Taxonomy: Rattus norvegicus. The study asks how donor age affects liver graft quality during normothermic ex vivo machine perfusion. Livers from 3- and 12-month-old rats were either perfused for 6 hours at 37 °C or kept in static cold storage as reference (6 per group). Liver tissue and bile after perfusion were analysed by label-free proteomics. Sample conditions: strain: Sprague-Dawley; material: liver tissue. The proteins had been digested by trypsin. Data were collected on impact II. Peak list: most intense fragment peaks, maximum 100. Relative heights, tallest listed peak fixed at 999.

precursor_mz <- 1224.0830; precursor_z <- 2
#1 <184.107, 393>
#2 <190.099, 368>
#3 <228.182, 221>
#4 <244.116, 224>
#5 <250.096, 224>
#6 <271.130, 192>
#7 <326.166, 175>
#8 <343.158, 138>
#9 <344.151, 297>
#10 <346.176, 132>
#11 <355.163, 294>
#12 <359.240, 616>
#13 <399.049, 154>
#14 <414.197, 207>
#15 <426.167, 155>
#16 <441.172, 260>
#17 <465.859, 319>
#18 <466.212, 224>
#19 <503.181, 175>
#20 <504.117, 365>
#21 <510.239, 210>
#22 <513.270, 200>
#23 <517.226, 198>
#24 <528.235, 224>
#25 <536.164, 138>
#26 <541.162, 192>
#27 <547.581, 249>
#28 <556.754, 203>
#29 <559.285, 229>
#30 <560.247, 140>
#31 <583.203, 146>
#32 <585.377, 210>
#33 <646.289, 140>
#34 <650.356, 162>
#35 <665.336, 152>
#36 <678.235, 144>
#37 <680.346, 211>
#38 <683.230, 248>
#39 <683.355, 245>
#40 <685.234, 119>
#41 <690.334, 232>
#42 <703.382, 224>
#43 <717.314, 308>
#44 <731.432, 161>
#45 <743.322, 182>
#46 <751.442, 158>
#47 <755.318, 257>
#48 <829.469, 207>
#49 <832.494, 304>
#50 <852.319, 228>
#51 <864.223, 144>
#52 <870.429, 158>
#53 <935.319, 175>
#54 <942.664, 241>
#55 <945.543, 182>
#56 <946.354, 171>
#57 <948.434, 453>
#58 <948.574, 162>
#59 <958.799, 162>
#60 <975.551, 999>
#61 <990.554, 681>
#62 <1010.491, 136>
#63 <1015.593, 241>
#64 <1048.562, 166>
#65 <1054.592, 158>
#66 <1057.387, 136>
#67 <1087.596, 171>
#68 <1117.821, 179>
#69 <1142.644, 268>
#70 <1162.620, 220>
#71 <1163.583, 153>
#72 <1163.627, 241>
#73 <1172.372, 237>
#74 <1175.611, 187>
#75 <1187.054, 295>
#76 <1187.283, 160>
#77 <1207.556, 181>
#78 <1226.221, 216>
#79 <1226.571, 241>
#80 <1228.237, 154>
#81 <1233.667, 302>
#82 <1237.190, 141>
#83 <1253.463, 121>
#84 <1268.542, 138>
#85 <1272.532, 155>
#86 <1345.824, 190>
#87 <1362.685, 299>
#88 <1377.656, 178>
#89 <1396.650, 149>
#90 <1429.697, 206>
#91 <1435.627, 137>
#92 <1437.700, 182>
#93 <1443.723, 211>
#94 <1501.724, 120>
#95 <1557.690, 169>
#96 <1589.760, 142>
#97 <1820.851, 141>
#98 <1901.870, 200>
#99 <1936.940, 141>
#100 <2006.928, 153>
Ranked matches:
  VQDVANNTNEEAGDGTTTATVLAR - 90%
PTMs: none
Chemical formula: C98H163N31O42
Intensity explained: 16%
Bonds covered: 10 of 23
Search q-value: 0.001
Peptide ends: one end was not made by the enzyme
Residues the ladder does not order: V1-D3, V4-A5, N7-E10, G13-D14, G15-T16, T18-V21, L22-R24
What each peak is: 343.158 is b3; 359.240 is y3; 513.270 is b5; 731.432 is y7; 832.494 is y8; 990.554 is y10; 1162.620 is y12; 1163.627 is y12 iso1; 1233.667 is y13; 1268.542 is b12-NH3; 1362.685 is y14; 1820.851 is y18